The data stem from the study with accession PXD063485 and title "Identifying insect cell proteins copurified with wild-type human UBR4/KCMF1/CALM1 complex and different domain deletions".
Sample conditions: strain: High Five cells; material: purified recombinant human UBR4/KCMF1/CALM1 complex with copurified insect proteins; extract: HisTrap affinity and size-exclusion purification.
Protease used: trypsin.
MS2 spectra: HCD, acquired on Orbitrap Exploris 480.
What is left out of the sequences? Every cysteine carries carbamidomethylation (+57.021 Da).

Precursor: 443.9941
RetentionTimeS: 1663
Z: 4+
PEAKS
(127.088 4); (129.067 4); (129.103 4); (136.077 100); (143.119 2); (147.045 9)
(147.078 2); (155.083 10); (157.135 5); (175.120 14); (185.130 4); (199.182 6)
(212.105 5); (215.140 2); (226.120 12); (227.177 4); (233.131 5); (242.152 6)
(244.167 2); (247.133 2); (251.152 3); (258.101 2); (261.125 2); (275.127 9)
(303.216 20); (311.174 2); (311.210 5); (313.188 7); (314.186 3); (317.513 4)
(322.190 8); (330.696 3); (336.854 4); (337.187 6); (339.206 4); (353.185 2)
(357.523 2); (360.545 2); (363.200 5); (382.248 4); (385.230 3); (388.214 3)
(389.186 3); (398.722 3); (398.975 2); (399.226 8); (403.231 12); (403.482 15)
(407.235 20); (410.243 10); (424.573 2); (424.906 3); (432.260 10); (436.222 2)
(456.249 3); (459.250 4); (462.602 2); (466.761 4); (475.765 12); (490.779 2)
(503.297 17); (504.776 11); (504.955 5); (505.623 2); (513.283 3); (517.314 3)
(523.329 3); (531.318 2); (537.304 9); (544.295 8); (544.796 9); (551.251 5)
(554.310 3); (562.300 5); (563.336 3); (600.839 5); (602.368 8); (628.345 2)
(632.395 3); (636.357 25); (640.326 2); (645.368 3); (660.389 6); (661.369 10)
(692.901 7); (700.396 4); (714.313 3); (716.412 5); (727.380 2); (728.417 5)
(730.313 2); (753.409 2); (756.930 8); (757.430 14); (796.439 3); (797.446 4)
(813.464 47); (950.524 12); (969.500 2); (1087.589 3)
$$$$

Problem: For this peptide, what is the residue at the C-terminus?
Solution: Arginine (R).

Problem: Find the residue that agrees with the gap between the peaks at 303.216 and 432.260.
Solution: Subtraction gives 129.044, which matches the residue mass of glutamate (E) (129.043).

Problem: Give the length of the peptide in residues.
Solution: 16 residues long.

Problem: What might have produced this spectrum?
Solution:
1. YPGAIAIHHPNVAEKR (confidence 0.99)

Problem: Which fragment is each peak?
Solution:
mz,ion
127.088,int(PG-CO)
129.067,int(GA)
136.077,Imm-Y
155.083,int(PG)
157.135,int(AI-CO)
175.120,y(1)
185.130,int(AI)
212.105,int(PN)
226.120,int(PGA)
233.131,a(2)
242.152,int(GAI)
247.133,int(HH-CO)
251.152,int(IH)
261.125,b(2)
275.127,int(HH)
303.216,y(2)
311.174,int(PNV)
313.188,int(GAIA)
317.513,y(8)+++
322.190,int(AIH)
339.206,int(PGAI)
363.200,y(9)+++
388.214,int(IHH)
389.186,b(4)
398.722,y(7)-NH3++
403.231,y(15)++++
403.482,y(15)++++ isotope
407.235,y(7)++
410.243,int(PGAIA)
424.573,y(11)+++
432.260,y(3)
459.250,int(AIHH)
466.761,y(8)-H2O++
475.765,y(8)++
503.297,y(4)
504.955,y(14)+++
523.329,int(PGAIAI)
537.304,y(15)+++
544.295,y(9)++
544.796,y(9)++ isotope
600.839,y(10)++
602.368,y(5)
636.357,y(11)++
692.901,y(12)++
716.412,y(6)
728.417,y(13)++
756.930,y(14)++
757.430,y(14)++ isotope
796.439,y(7)-NH3
813.464,y(7)
950.524,y(8)
1087.589,y(9)